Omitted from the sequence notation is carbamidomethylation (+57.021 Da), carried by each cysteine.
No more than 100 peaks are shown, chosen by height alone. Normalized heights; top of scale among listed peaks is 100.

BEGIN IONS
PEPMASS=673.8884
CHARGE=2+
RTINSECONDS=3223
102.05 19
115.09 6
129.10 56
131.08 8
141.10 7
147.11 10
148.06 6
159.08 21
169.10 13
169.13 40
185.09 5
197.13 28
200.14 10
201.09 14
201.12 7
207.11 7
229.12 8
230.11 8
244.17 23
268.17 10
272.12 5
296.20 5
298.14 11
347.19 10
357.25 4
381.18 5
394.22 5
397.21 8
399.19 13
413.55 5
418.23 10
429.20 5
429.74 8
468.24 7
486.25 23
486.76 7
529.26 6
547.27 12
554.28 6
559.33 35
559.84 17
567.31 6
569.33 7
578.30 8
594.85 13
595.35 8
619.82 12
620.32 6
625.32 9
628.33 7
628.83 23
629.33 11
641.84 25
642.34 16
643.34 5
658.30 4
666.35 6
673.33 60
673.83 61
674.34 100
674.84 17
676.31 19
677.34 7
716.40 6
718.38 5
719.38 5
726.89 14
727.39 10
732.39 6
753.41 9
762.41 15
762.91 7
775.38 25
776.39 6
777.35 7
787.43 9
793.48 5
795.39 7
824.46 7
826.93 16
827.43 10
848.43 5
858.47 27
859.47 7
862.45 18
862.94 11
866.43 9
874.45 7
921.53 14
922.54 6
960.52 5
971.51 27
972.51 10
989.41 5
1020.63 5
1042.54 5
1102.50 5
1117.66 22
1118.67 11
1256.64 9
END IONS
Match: SAAPVQLLYEKK, probability 99%
PTMs: none | Elemental formula: C62H103N15O18 | Calculated mass: 1345.7606 Da | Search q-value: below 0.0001 | Observed mass: 1345.762 Da | Order taken from the database: S1-A2, P4-V5, Y9-K11
Matched peaks:
102.05 → imm. E
129.10 → y1-H2O
131.08 → a2
147.11 → y1
159.08 → b2
230.11 → b3
559.33 → y9++
559.84 → y9++ isotope
567.31 → y4
594.85 → y10++
595.35 → y10++ isotope
793.48 → y6
921.53 → y7
922.54 → y7 isotope
1117.66 → y9
1118.67 → y9 isotope

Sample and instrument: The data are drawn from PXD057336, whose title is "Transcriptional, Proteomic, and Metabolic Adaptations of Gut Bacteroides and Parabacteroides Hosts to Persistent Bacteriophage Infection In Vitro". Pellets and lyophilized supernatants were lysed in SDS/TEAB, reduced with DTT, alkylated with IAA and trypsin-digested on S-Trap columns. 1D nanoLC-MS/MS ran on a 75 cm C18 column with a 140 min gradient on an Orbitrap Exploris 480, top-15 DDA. The proteins underwent trypsin digestion. MS/MS on Orbitrap Exploris 480, fragmentation by HCD.